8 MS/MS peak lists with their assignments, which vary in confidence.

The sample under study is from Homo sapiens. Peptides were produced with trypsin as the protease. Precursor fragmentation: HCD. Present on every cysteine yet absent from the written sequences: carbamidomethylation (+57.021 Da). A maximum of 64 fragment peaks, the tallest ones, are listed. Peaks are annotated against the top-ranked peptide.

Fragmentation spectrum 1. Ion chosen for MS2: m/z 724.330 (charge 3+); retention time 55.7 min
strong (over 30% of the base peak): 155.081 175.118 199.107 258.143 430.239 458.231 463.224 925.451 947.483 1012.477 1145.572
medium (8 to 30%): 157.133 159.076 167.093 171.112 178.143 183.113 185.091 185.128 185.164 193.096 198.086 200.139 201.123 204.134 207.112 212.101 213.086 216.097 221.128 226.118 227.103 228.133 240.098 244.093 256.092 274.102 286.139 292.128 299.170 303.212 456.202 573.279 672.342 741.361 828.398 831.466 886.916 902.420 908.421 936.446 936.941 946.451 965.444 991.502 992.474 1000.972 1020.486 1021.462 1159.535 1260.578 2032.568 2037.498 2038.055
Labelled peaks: 171.11 a2, 175.12 y1, 199.11 b2, 207.11 y4-NH3 2+, 430.24 y4, 456.20 b4, 463.22 y9 2+, 741.36 y7, 828.40 y8, 908.42 y9-NH3, 925.45 y9, 1012.48 y10, 1159.54 y11, 1260.58 y12
Hits:
  TPEQYYQTFSPSSSHSPAR via the M+1 peak | 0.65
  TPEQYYQ[+0.9840]TFSPSSSHSPAR | 0.20
  TPEQ[+0.9840]YYQTFSPSSSHSPAR | 0.05

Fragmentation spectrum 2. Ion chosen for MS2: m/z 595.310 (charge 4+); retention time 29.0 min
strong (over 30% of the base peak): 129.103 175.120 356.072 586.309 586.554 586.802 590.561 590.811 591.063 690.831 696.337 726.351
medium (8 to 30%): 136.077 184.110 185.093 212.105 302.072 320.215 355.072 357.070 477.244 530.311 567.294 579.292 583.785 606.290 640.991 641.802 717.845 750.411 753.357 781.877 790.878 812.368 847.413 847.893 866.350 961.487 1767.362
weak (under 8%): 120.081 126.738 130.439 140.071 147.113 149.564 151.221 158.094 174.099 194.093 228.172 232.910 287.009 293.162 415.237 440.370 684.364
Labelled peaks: 136.08 Y immonium, 158.09 y1-NH3, 175.12 y1, 212.11 b2-H2O, 567.29 y4, 583.79 y9 2+, 590.81 parent-H2O 4+, 591.06 parent-NH3 4+, 690.83 y11 2+, 696.34 y5, 717.85 y12-NH3 2+, 726.35 y12 2+, 781.88 y13-H2O 2+, 790.88 y13 2+, 847.89 y14 2+, 961.49 y16 2+
Hits:
  QTVKKVNQ[+0.9840]AVDRAQDEYTQR | 0.80
  QTVKKVN[+0.9840]QAVDRAQDEYTQR | 0.05
The site of the modification is ambiguous.

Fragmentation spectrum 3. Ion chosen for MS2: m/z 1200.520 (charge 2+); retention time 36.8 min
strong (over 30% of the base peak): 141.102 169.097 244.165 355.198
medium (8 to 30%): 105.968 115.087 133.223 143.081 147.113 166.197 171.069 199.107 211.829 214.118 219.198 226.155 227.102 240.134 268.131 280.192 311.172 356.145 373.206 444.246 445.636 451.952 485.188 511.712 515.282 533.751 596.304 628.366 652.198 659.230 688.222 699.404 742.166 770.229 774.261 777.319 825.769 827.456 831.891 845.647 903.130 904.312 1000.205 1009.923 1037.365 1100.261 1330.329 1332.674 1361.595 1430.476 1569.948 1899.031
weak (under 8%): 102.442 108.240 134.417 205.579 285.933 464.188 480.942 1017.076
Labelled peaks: 147.11 y1, 226.16 y2-H2O, 240.13 internal AAP, 244.17 y2, 311.17 internal AAPA, 355.20 y3-H2O, 356.15 internal PEE, 373.21 y3, 444.25 y4, 485.19 internal PEEE, 515.28 y5, 628.37 y6, 699.40 y7, 827.46 y8
Hits:
  [+43.0058]-AAAPAPEEEMDECEQALAAEPK | 0.90
Formula: C98H154N26O40S2

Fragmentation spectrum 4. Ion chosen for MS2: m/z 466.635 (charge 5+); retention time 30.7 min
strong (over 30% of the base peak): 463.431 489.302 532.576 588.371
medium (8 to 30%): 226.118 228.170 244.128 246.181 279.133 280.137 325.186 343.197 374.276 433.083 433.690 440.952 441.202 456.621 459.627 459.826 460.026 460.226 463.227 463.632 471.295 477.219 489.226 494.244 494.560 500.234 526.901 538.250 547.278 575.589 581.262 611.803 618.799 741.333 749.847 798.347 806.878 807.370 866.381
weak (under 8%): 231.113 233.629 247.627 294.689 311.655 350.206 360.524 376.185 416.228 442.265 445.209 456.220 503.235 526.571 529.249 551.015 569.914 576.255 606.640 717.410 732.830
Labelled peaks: 226.12 b2-NH3, 228.17 y2-H2O, 244.13 internal DK, 246.18 y2, 247.63 b4 2+, 294.69 y5 2+, 311.66 b5 2+, 343.20 internal VDK, 350.21 y6-H2O 2+, 374.28 y3, 416.23 y7 2+, 433.69 b7 2+, 442.27 internal VDKV, 463.23 parent-NH3 5+, 463.43 parent-NH3 5+ isotope, 463.63 parent-NH3 5+ 2nd isotope, 471.30 y4-H2O, 477.22 b4-NH3, 489.23 b8-NH3 2+, 489.30 y4, 494.24 b4, 500.23 b12 3+, 538.25 b13 3+, 547.28 y9 2+, 581.26 b14 3+, 588.37 y5, 611.80 y10 2+, 618.80 b10 2+, 717.41 y6, 741.33 b12-NH3 2+, 749.85 b12 2+, 866.38 b7
Hits:
  KNNHQEDKIEFDNEVDKVK | 0.99
Formula: C99H157N29O36

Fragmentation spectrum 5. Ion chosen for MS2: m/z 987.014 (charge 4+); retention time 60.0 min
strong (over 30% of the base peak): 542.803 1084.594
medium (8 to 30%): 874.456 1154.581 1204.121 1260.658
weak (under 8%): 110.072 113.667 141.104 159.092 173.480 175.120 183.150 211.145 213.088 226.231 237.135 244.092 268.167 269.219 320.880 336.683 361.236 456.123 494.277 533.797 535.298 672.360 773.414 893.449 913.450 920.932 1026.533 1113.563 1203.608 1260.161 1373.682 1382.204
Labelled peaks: 110.07 H immonium, 159.09 W immonium, 175.12 y1, 183.15 internal PI-CO, 211.15 internal PI, 237.14 internal HV, 244.09 internal EN, 268.17 internal PIG, 336.68 y5 2+, 494.28 y8 2+, 533.80 y9-H2O 2+, 535.30 y4, 542.80 y9 2+, 672.36 y5, 773.41 y6, 874.46 y7, 913.45 b8, 1026.53 b9, 1084.59 y9, 1113.56 b10, 1203.61 b21 2+, 1260.16 b22 2+, 1260.66 b22 2+ isotope
Hits:
  KPIGWDTDISWLTGEELHVEVLENVPLTTHNFVR | 0.90
Formula: C180H274N46O54

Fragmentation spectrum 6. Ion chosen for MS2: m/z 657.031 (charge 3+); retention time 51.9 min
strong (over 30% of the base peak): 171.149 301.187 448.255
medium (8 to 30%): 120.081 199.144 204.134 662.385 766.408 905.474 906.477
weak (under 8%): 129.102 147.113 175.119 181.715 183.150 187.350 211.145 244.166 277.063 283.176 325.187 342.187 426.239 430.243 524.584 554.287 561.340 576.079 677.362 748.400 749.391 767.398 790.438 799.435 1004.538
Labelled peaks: 120.08 F immonium, 129.10 y1-H2O, 147.11 y1, 171.15 a2, 183.15 internal PI-CO, 199.14 b2, 204.13 y2, 211.15 internal PI, 283.18 y3-H2O, 301.19 y3, 325.19 internal PIN, 430.24 y4-H2O, 448.26 y4, 561.34 y5, 662.39 y6, 790.44 y7, 905.47 y8, 906.48 y8 isotope, 1004.54 y9
Hits:
  VVPINTPTAAVDQTLFPGK via the M+1 peak | 0.90
Formula: C90H146N22O27

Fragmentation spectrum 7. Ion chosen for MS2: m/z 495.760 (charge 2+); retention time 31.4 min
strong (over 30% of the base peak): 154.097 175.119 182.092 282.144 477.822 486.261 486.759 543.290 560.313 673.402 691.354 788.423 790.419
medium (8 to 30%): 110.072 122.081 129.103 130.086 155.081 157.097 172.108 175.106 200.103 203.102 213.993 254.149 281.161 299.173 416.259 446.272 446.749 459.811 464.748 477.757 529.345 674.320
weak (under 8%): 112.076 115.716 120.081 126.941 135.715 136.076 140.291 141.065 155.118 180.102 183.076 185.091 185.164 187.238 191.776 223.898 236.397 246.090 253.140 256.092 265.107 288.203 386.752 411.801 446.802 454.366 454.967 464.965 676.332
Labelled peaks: 172.11 a2, 175.12 y1, 182.09 b2-H2O, 183.08 b2-NH3, 200.10 b2, 246.09 internal MN, 281.16 b3-H2O, 282.14 b3-NH3, 288.20 y2, 299.17 b3, 446.27 y4, 486.26 parent-H2O 2+, 486.76 parent-H2O 2+ isotope, 543.29 y5-NH3, 560.31 y5, 674.32 y6-NH3, 691.35 y6, 790.42 y7
Hits:
  QAVMNSALR via the M+1 peak | 0.90
Formula: C40H72N14O13S

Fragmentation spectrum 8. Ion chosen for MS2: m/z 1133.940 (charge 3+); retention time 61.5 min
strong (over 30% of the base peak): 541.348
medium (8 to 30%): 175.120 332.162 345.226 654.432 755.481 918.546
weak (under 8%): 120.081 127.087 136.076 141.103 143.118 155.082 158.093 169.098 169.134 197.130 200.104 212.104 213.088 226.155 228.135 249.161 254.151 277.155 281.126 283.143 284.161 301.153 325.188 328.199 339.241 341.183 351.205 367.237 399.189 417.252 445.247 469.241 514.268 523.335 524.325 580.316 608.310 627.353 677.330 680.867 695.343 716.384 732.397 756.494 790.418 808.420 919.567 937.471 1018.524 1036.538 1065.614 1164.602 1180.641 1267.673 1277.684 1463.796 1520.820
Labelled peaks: 120.08 F immonium, 127.09 internal GP-CO, 136.08 Y immonium, 141.10 a2, 155.08 internal GP, 158.09 y1-NH3, 169.10 b2, 169.13 internal PV-CO, 175.12 y1, 197.13 internal PV, 200.10 internal AQ, 228.14 internal VQ, 249.16 internal YL-CO, 254.15 internal GPV, 277.16 internal YL, 283.14 internal TAQ-H2O, 284.16 internal PVS, 301.15 internal TAQ, 328.20 y3-NH3, 332.16 b3, 341.18 internal GPVS, 345.23 y3, 367.24 internal LGPV, 399.19 internal PVSD, 417.25 a4, 445.25 b4, 524.33 y5-NH3, 541.35 y5, 580.32 a5, 608.31 b5, 654.43 y6, 677.33 b6-H2O, 695.34 b6, 732.40 y13 2+, 755.48 y7, 790.42 b7-H2O, 918.55 y8, 937.47 b8, 1018.52 b9-H2O, 1036.54 b9, 1065.61 y9, 1164.60 b10, 1180.64 y10, 1267.67 y11, 1277.68 b11, 1463.80 y13, 1520.82 y14
Hits:
  PAYLYSLEVQLTAQTSLGPVSDFYTLPVGIR via the M+1 peak | 0.90
Formula: C158H244N36O47